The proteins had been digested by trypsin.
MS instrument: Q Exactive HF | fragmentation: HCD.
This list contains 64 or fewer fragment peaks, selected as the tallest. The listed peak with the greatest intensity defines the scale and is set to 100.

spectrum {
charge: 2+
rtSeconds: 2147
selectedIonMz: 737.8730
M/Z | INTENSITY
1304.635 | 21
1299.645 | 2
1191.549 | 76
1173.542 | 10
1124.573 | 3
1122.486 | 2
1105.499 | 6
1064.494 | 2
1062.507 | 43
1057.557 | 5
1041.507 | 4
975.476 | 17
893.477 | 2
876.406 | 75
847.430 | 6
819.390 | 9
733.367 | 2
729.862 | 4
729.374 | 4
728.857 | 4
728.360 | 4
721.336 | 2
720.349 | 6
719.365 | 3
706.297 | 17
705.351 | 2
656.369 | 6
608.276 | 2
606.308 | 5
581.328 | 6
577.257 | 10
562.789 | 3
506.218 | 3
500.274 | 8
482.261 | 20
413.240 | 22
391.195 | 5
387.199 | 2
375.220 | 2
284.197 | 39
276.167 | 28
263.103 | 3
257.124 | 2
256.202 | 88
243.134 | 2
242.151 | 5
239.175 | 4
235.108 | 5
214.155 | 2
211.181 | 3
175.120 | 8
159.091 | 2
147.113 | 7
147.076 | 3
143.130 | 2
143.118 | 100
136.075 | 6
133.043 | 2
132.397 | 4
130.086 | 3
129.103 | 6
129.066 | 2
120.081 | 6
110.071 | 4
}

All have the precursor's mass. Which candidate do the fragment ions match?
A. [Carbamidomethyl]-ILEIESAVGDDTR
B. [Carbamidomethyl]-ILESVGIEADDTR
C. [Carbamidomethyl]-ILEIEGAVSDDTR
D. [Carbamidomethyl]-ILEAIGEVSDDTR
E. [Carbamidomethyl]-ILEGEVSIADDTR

The answer is B. b and y ions matched: 9 for A, 15 for B, 9 for C, 9 for D and 10 for E.

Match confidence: highly likely, 85%
Labelled peaks: 143.118 a1; 256.202 a2; 1191.549 y11; 876.406 y8; 1062.507 y10; 284.197 b2; 276.167 y2; 413.240 b3; 1304.635 y12; 482.261 b4-H2O; 706.297 y6; 975.476 y9; 577.257 y5; 1173.542 y11-H2O; 819.390 y7; 500.274 b4; 175.120 y1; 581.328 b5-H2O; 391.195 y3; 506.218 y4; 243.134 internal LE